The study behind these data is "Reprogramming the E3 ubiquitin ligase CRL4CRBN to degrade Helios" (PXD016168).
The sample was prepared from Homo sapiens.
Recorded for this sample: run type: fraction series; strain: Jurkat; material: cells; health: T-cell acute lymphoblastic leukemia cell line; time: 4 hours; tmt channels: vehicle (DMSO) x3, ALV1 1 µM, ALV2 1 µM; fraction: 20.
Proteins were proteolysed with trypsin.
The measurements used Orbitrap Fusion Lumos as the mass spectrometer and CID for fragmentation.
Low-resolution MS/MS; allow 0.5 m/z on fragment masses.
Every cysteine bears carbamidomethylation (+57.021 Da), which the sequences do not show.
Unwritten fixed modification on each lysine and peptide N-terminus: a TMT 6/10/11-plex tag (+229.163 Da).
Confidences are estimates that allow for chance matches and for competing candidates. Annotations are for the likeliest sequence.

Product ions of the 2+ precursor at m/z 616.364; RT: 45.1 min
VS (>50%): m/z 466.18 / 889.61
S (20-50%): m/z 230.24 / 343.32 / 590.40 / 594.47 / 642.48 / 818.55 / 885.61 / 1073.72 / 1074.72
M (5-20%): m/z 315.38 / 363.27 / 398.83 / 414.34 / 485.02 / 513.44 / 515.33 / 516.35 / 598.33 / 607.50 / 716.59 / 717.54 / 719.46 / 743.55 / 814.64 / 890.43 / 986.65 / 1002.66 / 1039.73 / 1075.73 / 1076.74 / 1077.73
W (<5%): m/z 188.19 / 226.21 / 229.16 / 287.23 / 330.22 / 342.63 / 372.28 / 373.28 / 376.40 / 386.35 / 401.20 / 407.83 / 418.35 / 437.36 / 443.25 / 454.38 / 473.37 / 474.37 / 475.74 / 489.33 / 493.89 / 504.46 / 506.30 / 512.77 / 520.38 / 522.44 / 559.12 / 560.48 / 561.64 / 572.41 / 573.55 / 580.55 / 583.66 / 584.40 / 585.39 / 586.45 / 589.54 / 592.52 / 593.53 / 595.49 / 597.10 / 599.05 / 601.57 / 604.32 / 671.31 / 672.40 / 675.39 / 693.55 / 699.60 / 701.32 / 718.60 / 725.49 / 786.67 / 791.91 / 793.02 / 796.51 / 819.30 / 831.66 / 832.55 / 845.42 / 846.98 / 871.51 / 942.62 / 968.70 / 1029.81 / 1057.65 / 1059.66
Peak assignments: 418.35 -> y4, 489.33 -> y5 +A, 590.40 -> y6 +T, 719.46 -> y7 +E, 818.55 -> y8 +V, 889.61 -> y9 +A, 343.32 -> b1 +I, 414.34 -> b2 +A, 513.44 -> b3 +V, 642.48 -> b4 +E, 743.55 -> b5 +T, 814.64 -> b6 +A, 885.61 -> b7 +A, 986.65 -> b8 +T, 1057.65 -> b9 +A, 229.16 -> y2-NH3, 330.22 -> y3-NH3, 572.41 -> y6-H2O, 725.49 -> b5-H2O, 796.51 -> b6-H2O, 968.70 -> b8-H2O, 1039.73 -> b9-H2O, 315.38 -> a1, 386.35 -> a2, 607.50 -> p-H2O++, 890.43 -> y9 isotope
Candidate: IAVETAATAR
Est. probability: 0.99
Other possibilities: none
Modified residues: only the fixed ones | Chemical formula: C50[13C]4H95N14[15N]O17 | Monoisotopic mass: 1230.7135 Da | Explained intensity: 43% | Cleavages seen: 9 of 9 | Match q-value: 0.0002 | Organism: Homo sapiens | Precursor neutral mass: 1230.713 Da | Order not shown by the fragments: none